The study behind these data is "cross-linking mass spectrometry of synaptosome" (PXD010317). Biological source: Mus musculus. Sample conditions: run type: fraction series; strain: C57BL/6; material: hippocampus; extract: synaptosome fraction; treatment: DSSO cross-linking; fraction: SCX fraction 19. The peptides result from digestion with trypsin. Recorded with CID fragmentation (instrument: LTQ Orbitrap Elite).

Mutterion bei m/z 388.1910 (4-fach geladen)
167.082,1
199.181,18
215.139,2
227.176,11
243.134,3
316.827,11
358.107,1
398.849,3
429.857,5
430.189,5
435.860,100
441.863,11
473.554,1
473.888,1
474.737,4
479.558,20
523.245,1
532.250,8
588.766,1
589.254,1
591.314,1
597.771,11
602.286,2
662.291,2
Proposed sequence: LLEMDGHNQDHLK
Conf.: 90%
Mods: none
Theoretical neutral mass: 1548.7355 Da
Mass error: -0.4 ppm
Protein match: Kinase suppressor of Ras 1 (Ksr1, Q61097)
Protein's organism: Mus musculus
Order not fixed by the main ion series: G6-K13
Interpreted peaks:
ion	m/z
a2	199.181
internal LE-28	215.139
b2	227.176
internal LE	243.134
y8^3	316.827
y10^3	398.849
y11^3	441.863
y8^2	474.737
y12^3	479.558
y9-18^2	523.245
y9^2	532.250
y10-18^2	588.766
y10-17^2	589.254
y10^2	597.771
b5	602.286
y11^2	662.291